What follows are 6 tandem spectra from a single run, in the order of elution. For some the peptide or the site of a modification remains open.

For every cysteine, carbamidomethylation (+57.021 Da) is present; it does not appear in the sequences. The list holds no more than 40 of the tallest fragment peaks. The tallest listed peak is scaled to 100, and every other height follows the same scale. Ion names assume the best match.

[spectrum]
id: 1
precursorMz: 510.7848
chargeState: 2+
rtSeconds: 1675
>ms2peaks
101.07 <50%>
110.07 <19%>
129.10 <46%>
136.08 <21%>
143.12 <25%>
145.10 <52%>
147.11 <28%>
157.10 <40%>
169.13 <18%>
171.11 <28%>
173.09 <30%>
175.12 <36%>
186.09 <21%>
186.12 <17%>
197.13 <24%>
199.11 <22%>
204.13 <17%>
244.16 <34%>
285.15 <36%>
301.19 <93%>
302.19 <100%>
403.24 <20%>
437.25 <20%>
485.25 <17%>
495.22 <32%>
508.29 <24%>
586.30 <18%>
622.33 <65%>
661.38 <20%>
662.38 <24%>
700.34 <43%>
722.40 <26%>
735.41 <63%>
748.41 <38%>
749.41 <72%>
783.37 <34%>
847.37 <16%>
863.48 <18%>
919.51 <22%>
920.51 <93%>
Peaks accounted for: 175.12 is y1 +R, 437.25 is y3 +YV, 508.29 is y4 +A, 622.33 is y5 +N, 735.41 is y6 +L, 157.10 is b2 +VG, 285.15 is b3 +Q, 129.10 is a2, 101.07 is Imm-Q, 136.08 is Imm-Y
ID: VGQLNAYVR with an M+1 precursor
Assignment confidence: very high
Protein: Metalloendopeptidase (LOC116294079, A0A6P8HM97) | Neutral mass: 1019.555 Da (M+1 peak)

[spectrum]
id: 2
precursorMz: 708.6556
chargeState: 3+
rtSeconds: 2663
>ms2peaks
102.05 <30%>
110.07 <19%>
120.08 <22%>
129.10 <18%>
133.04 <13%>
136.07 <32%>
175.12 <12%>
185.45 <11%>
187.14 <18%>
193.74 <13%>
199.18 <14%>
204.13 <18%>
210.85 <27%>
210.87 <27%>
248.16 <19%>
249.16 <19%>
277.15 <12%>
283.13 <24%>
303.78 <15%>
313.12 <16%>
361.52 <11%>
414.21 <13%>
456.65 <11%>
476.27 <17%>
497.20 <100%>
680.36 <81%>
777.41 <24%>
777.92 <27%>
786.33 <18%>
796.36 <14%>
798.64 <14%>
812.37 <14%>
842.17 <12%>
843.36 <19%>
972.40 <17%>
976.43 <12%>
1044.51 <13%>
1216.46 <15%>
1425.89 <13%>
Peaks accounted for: 248.16 is y2 +TK, 476.27 is y4 +DI, 680.36 is y6 +GF, 277.15 is b2 +LY, 414.21 is b3 +H, 786.33 is b7, 843.36 is b8 +G, 972.40 is b9 +E, 1216.46 is b11 +ED, 129.10 is y1-H2O, 249.16 is a2, 102.05 is Imm-E, 110.07 is Imm-H, 120.08 is Imm-F, 136.07 is Imm-Y
ID: LYHEEGGGEEDNLGFDITK with an M+1 precursor
Assignment confidence: very high
Protein: Protocadherin-like protein (LOC116305383, A0A6P8IZC5) | Neutral mass: 2122.945 Da (M+1 peak)

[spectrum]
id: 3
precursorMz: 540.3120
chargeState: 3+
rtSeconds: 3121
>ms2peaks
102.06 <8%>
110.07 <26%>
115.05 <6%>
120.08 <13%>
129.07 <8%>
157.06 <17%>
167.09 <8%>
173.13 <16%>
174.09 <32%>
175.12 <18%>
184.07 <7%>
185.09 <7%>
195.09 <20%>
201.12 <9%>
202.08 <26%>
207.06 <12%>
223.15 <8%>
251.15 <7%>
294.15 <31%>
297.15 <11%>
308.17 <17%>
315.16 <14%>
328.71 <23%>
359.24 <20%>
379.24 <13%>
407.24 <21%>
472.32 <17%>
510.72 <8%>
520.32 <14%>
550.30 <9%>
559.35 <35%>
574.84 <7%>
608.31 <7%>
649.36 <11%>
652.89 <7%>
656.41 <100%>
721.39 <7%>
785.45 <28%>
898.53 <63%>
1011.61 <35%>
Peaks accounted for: 175.12 is y1 +R, 359.24 is y3 +IA, 472.32 is y4 +I, 656.41 is y6 +P[+15.9949]A, 328.71 is y6++, 785.45 is y7 +E, 898.53 is y8 +L, 1011.61 is y9 +I, 574.84 is y10++ +H, 652.89 is y12++ +VG, 202.08 is b2 +NS, 315.16 is b3 +I, 608.31 is b6 +VGH, 721.39 is b7 +I, 184.07 is b2-H2O, 297.15 is b3-H2O, 174.09 is a2, 167.09 is int. GH-CO, 173.13 is int. SI-CO, 185.09 is int. P[+15.9949]A, 195.09 is int. GH, 201.12 is int. SI, 223.15 is int. HI-CO, 251.15 is int. HI, 294.15 is int. VGH, 308.17 is int. GHI, 407.24 is int. IVGH, 102.06 is Imm-E, 110.07 is Imm-H
ID: NSIVGHILEP[+15.9949]AIIAR
Assignment confidence: moderate
Neutral mass: 1617.914 Da

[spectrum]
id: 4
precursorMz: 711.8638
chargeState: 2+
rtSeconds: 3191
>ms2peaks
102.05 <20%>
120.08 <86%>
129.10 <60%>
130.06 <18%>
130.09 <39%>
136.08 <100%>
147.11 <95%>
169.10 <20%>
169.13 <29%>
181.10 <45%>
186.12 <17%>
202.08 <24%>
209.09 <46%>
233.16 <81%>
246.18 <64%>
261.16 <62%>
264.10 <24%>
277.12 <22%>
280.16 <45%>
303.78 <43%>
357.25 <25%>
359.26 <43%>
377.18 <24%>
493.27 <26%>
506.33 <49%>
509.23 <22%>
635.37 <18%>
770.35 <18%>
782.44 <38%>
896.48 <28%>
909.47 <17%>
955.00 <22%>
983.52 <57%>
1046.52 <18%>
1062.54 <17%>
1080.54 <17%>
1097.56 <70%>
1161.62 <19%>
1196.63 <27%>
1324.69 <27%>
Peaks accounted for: no assignments
ID: not identified
Neutral mass: 1421.713 Da

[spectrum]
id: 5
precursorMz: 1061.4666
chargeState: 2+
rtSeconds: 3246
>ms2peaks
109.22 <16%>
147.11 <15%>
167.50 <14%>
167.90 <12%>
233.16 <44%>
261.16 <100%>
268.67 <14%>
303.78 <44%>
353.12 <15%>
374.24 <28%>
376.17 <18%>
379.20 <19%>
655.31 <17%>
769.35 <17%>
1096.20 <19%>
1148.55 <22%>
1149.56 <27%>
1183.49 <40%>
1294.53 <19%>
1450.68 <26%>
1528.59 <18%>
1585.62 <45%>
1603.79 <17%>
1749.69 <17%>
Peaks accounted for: 147.11 is y1 +K, 379.20 is y3 +TM, 655.31 is y5 +FE, 769.35 is y6 +N, 1183.49 is y10, 1528.59 is y13 +GCQ, 1585.62 is y14 +G, 1294.53 is y11-NH3
ID: QFIFGGCQGNENNFETMK with an M+1 precursor
Assignment confidence: high
Protein: PI-actitoxin-Aeq3a-like (LOC116287538, A0A6P8HBL9) | Neutral mass: 2120.919 Da (M+1 peak)

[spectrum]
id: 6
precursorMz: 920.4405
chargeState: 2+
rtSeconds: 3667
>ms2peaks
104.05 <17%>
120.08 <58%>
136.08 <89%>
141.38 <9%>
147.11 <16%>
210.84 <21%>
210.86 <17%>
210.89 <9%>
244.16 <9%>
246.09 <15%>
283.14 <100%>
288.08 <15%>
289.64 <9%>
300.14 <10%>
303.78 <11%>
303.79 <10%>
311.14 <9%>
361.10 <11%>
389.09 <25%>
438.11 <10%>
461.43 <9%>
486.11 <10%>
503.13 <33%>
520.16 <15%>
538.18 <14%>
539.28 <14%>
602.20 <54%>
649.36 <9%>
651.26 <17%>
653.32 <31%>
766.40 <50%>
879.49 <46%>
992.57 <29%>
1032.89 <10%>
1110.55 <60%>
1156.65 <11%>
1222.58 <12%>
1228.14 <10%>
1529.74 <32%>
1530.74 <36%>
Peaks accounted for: 147.11 is y1 +K, 539.28 is y4 +TYQ, 653.32 is y5 +N, 766.40 is y6 +L, 879.49 is y7 +I, 992.57 is y8 +I, 1529.74 is y13, 311.14 is b2 +FY, 283.14 is a2, 288.08 is int. N[+0.9840]GD, 120.08 is Imm-F, 136.08 is Imm-Y, 1530.74 is y13 M+1
ID: FYN[+0.9840]GDSYIILNTYQK
Assignment confidence: high
Protein: Gelsolin-like protein 1 (LOC116300248, A0A6P8IA26) | Neutral mass: 1838.866 Da

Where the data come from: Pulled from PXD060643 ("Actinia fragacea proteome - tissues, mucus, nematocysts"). The sample material stems from Actinia fragacea. Proteome survey of the sea anemone Actinia fragacea, comparing the venomous nematocyst extract with four tissues (acrorhagi, tentacles, mesenteric filaments, column) and mucus secretion. Nematocysts were isolated from pooled tentacles of specimen batches, and tissues and mucus were dissected from three specimens, to catalogue toxins, antimicrobial peptides and other bioactive proteins. Enzyme: trypsin. Fragmentation by HCD; spectra measured on Q Exactive HF.